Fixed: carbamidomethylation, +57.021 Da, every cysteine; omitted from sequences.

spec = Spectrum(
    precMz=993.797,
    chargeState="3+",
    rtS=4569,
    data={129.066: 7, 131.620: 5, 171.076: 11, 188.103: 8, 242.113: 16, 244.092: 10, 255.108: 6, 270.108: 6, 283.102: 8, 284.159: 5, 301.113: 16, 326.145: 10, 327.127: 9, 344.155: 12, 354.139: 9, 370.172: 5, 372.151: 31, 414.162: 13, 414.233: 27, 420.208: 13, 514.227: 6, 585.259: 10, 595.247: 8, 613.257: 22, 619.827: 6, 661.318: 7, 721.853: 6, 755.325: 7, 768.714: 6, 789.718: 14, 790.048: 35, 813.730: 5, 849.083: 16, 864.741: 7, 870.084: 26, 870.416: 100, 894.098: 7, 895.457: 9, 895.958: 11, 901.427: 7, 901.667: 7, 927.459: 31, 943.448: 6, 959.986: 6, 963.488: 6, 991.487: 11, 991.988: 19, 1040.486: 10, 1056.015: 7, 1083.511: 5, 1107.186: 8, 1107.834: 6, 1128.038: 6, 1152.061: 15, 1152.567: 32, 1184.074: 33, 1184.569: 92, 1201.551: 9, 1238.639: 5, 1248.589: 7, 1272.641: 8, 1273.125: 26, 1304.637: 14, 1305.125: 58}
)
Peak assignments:
int(GAP[Oxidation]) 242.11
b3 244.09
b4-H2O 283.10
y3-NH3 284.16
b4 301.11
a5 344.16
b5-H2O 354.14
int(QGAP[Oxidation]) 370.17
b5 372.15
y4 414.23
int(P[Oxidation]GSQGA) 514.23
a8 585.26
b8-H2O 595.25
b8 613.26
y13^2 619.83
y15^2 721.85
y19-CH4SO^2 895.46
y19-CH4SO^2 iso1 895.96
y19^2 927.46
y21^2 991.49
y21^2 iso1 991.99
y25-CH4SO^2 1152.06
y25-CH4SO^2 iso1 1152.57
y25^2 1184.07
y25^2 iso1 1184.57
y13 1238.64
Proposed peptide: GDAGAP[Oxidation]GAP[Oxidation]GSQGAP[Oxidation]GLQGM[Oxidation]P[Oxidation]GERGAAGLP[Oxidation]GPK
Est. probability: 0.35
Precursor neutral mass: 2978.369 Da

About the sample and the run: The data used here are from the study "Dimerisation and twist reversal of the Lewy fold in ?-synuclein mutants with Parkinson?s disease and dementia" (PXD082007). The biological material was derived from Homo sapiens. Proteins were proteolysed with trypsin. Ions fragmented via HCD.